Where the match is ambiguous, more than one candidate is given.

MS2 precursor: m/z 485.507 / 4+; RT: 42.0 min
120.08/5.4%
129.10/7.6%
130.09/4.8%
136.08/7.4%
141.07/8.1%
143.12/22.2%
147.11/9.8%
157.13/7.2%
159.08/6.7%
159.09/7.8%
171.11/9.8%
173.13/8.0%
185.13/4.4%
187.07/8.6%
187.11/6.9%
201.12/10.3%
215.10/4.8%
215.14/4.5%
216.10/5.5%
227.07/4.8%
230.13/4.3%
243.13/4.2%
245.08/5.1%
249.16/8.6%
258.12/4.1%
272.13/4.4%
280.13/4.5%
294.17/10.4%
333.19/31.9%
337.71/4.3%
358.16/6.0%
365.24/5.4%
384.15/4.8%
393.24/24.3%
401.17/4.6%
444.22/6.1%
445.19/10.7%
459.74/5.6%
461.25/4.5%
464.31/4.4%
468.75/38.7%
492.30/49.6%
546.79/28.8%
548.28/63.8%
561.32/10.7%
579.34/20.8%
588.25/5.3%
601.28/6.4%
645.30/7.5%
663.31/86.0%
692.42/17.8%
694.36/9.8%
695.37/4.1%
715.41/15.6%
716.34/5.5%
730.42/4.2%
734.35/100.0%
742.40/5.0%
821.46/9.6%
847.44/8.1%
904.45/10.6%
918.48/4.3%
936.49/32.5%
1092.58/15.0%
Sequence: RHVVSLEDVGLADSQWK (prob. 99%)
Modifications: none
Formula: C85H135N25O27
Calculated monoisotopic mass: 1937.9959 Da
Bonds covered: 15 of 16
Protein match: Thrombospondin-2 (THBS2, P35442)
Residues: 134-150
Taxon: Homo sapiens
Precursor neutral mass: 1937.999 Da
Ion assignments:
m/z 129.10: y1-H2O
m/z 130.09: y1-NH3
m/z 143.12: GL-CO internal
m/z 147.11: y1
m/z 157.13: LA-CO internal
m/z 159.08: AD-CO internal
m/z 159.09: imm(W)
m/z 171.11: GL internal
m/z 173.13: SL-CO internal
m/z 185.13: LA internal
m/z 187.07: AD internal
m/z 187.11: VS internal
m/z 201.12: SL internal
m/z 215.10: DV internal
m/z 215.14: LE-CO internal
m/z 216.10: SQ internal
m/z 227.07: ED-H2O internal
m/z 243.13: LE internal
m/z 245.08: ED internal
m/z 272.13: DVG internal
m/z 294.17: b2
m/z 333.19: y2
m/z 337.71: b6-H2O(2+)
m/z 358.16: LED internal
m/z 365.24: a3
m/z 393.24: b3
m/z 401.17: EDVG internal
m/z 444.22: y3-NH3
m/z 459.74: b8-H2O(2+)
m/z 461.25: y3
m/z 464.31: a4
m/z 468.75: b8(2+)
m/z 492.30: b4
m/z 546.79: b10(2+)
m/z 548.28: y4
m/z 561.32: b5-H2O
m/z 579.34: b5
m/z 645.30: y5-H2O
m/z 663.31: y5
m/z 692.42: b6
m/z 716.34: y6-H2O
m/z 734.35: y6
m/z 821.46: b7
m/z 847.44: y7
m/z 904.45: y8
m/z 918.48: b8-H2O
m/z 936.49: b8
m/z 1092.58: b10

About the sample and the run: The material is from Homo sapiens. Acquired with HCD fragmentation.